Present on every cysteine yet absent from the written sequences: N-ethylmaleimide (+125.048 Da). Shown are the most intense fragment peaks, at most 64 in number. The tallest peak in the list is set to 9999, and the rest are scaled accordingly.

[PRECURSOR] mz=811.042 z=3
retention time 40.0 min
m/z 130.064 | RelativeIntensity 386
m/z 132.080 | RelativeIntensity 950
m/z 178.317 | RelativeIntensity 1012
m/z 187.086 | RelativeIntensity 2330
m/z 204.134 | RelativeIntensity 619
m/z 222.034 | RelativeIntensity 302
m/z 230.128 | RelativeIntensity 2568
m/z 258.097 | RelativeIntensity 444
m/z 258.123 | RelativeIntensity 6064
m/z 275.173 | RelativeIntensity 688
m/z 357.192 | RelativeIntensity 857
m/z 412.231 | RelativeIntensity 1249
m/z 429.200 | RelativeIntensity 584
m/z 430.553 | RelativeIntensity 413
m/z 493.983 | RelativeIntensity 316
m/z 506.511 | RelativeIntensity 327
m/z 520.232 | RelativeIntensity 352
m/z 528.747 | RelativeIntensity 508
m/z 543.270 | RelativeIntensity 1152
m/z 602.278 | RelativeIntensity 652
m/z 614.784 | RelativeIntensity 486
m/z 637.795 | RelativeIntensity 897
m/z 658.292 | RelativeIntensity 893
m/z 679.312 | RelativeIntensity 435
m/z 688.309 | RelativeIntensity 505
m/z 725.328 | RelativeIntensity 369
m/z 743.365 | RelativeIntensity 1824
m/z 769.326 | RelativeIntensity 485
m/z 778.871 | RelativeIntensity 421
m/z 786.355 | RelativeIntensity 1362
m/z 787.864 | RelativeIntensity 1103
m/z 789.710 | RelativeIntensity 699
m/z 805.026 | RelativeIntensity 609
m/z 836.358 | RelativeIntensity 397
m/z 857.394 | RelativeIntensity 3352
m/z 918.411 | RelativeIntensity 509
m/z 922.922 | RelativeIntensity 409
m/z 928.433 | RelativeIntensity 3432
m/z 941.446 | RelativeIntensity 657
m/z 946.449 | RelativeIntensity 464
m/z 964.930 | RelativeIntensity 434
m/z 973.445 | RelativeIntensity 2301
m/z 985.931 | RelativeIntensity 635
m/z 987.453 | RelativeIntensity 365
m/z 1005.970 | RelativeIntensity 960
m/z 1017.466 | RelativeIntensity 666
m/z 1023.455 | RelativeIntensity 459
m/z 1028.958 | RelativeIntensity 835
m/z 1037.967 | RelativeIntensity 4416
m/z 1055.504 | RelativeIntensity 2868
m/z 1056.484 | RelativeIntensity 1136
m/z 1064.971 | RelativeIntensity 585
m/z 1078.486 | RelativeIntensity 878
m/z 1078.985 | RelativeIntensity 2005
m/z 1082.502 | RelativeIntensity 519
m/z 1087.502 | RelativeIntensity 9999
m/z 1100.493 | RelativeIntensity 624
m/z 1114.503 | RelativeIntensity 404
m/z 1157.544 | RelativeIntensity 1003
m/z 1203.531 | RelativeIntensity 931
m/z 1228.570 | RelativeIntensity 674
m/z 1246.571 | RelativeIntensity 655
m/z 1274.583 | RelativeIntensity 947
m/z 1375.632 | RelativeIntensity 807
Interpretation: AWVETRPM(ox)SEATQAAQDMHAGK (99%)
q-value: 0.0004
Fragment annotation:
m/z 130.064 | RelativeIntensity 386 | annotation ?
m/z 132.080 | RelativeIntensity 950 | annotation ?
m/z 178.317 | RelativeIntensity 1012 | annotation ?
m/z 187.086 | RelativeIntensity 2330 | annotation ?
m/z 204.134 | RelativeIntensity 619 | annotation y2
m/z 222.034 | RelativeIntensity 302 | annotation ?
m/z 230.128 | RelativeIntensity 2568 | annotation a2
m/z 258.097 | RelativeIntensity 444 | annotation ?
m/z 258.123 | RelativeIntensity 6064 | annotation b2
m/z 275.173 | RelativeIntensity 688 | annotation y3
m/z 357.192 | RelativeIntensity 857 | annotation b3
m/z 412.231 | RelativeIntensity 1249 | annotation y4
m/z 429.200 | RelativeIntensity 584 | annotation y8(2+)
m/z 430.553 | RelativeIntensity 413 | annotation ?
m/z 493.983 | RelativeIntensity 316 | annotation ?
m/z 506.511 | RelativeIntensity 327 | annotation ?
m/z 520.232 | RelativeIntensity 352 | annotation y10-NH3(2+)
m/z 528.747 | RelativeIntensity 508 | annotation y10(2+)
m/z 543.270 | RelativeIntensity 1152 | annotation y5
m/z 602.278 | RelativeIntensity 652 | annotation b10(2+)
m/z 614.784 | RelativeIntensity 486 | annotation y12(2+)
m/z 637.795 | RelativeIntensity 897 | annotation b11(2+)
m/z 658.292 | RelativeIntensity 893 | annotation y6
m/z 679.312 | RelativeIntensity 435 | annotation y13(2+)
m/z 688.309 | RelativeIntensity 505 | annotation b12(2+)
m/z 725.328 | RelativeIntensity 369 | annotation ?
m/z 743.365 | RelativeIntensity 1824 | annotation ?
m/z 769.326 | RelativeIntensity 485 | annotation y7-NH3
m/z 778.871 | RelativeIntensity 421 | annotation b14-H2O(2+)
m/z 786.355 | RelativeIntensity 1362 | annotation y7
m/z 787.864 | RelativeIntensity 1103 | annotation b14(2+)
m/z 789.710 | RelativeIntensity 699 | annotation precursor-CH4SO(3+)
m/z 805.026 | RelativeIntensity 609 | annotation ?
m/z 836.358 | RelativeIntensity 397 | annotation y16-NH3(2+)
m/z 857.394 | RelativeIntensity 3352 | annotation y8
m/z 918.411 | RelativeIntensity 509 | annotation ?
m/z 922.922 | RelativeIntensity 409 | annotation y17(2+)
m/z 928.433 | RelativeIntensity 3432 | annotation y9
m/z 941.446 | RelativeIntensity 657 | annotation y18-CH4SO(2+)
m/z 946.449 | RelativeIntensity 464 | annotation ?
m/z 964.930 | RelativeIntensity 434 | annotation y18-NH3(2+)
m/z 973.445 | RelativeIntensity 2301 | annotation y18(2+)
m/z 985.931 | RelativeIntensity 635 | annotation ?
m/z 987.453 | RelativeIntensity 365 | annotation ?
m/z 1005.970 | RelativeIntensity 960 | annotation y19-CH4SO(2+)
m/z 1017.466 | RelativeIntensity 666 | annotation ?
m/z 1023.455 | RelativeIntensity 459 | annotation ?
m/z 1028.958 | RelativeIntensity 835 | annotation y19-H2O(2+)
m/z 1037.967 | RelativeIntensity 4416 | annotation y19(2+)
m/z 1055.504 | RelativeIntensity 2868 | annotation y20-CH4SO(2+)
m/z 1056.484 | RelativeIntensity 1136 | annotation y10
m/z 1064.971 | RelativeIntensity 585 | annotation ?
m/z 1078.486 | RelativeIntensity 878 | annotation y20-H2O(2+)
m/z 1078.985 | RelativeIntensity 2005 | annotation b19(2+)
m/z 1082.502 | RelativeIntensity 519 | annotation ?
m/z 1087.502 | RelativeIntensity 9999 | annotation y20(2+)
m/z 1100.493 | RelativeIntensity 624 | annotation ?
m/z 1114.503 | RelativeIntensity 404 | annotation b20(2+)
m/z 1157.544 | RelativeIntensity 1003 | annotation y11
m/z 1203.531 | RelativeIntensity 931 | annotation b10
m/z 1228.570 | RelativeIntensity 674 | annotation y12
m/z 1246.571 | RelativeIntensity 655 | annotation ?
m/z 1274.583 | RelativeIntensity 947 | annotation b11
m/z 1375.632 | RelativeIntensity 807 | annotation b12

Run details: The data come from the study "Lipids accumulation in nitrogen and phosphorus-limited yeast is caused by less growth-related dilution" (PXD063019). The study covers Yarrowia lipolytica and Rhodotorula toruloides. Experimental condition: strain: IFO0880; material: cells; method: label-free data-dependent acquisition, Orbitrap Fusion Lumos. Peptides were generated by digestion with trypsin. For these spectra the fragmentation method was HCD.